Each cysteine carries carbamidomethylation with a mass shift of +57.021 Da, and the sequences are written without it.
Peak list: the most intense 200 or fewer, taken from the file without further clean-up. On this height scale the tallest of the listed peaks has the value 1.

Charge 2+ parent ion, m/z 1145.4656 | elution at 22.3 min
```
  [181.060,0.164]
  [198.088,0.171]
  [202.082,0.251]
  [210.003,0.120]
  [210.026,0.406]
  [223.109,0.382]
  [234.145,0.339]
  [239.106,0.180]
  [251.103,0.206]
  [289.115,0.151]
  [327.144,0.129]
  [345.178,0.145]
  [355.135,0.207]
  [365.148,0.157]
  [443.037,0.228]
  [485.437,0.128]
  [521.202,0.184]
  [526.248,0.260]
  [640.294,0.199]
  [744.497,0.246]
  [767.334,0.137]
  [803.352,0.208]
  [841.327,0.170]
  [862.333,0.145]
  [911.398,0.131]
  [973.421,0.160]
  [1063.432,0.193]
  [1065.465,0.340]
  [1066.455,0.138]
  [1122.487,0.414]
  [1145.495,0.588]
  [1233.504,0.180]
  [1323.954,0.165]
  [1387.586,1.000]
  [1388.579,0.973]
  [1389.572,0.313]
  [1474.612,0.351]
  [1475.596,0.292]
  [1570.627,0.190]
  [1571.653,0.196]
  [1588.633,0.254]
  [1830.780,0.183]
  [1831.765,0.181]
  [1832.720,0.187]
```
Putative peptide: SYSNSYNSPGGGGGSDYNYESK
Match confidence: 90%
Mods: none | Molecular formula: C96H132N26O40 | Mass error: +3.2 ppm | Protein: Interleukin enhancer-binding factor 3 (ILF3, Q12906) | Location: 785-806 | Taxon: Homo sapiens | Precursor neutral mass: 2288.917 Da
Peak annotations:
y14 1387.586
y14 M+1 1388.579
a2 223.109
y15 1474.612
y2 234.145
y14 M+2 1389.572
y4 526.248
int(SN) 202.082
y6 803.352
b2 251.103
y5 640.294
y16-18 1570.627
b5-18 521.202
y12 1233.504
int(YSN) 365.148
int(SNS) 289.115
y3-18 345.178

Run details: The biological material was derived from Homo sapiens. Peptides were generated by digestion with trypsin.